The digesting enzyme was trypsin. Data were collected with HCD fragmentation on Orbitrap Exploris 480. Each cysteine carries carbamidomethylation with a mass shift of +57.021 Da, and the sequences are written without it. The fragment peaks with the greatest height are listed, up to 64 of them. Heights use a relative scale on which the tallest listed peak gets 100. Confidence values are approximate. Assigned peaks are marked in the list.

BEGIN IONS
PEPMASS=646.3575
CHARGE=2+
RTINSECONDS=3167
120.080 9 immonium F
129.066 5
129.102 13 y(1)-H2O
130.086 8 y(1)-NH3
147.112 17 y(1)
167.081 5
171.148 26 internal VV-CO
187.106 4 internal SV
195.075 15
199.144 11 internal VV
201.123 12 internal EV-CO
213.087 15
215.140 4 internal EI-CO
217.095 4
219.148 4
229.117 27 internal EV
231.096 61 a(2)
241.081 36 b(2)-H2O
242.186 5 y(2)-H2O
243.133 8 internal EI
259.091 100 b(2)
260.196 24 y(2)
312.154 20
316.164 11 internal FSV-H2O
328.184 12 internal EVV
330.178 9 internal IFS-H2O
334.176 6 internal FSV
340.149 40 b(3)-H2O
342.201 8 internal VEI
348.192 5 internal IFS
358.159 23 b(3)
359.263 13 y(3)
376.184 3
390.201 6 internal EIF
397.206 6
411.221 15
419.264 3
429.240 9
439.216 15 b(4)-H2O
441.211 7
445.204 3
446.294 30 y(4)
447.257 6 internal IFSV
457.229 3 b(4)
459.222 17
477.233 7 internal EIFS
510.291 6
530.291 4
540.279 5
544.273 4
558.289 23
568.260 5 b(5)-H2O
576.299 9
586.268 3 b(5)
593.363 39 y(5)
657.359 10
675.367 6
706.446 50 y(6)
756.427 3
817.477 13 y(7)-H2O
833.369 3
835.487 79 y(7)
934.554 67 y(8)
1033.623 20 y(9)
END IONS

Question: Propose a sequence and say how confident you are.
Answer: EEVVEIFSVLK 99%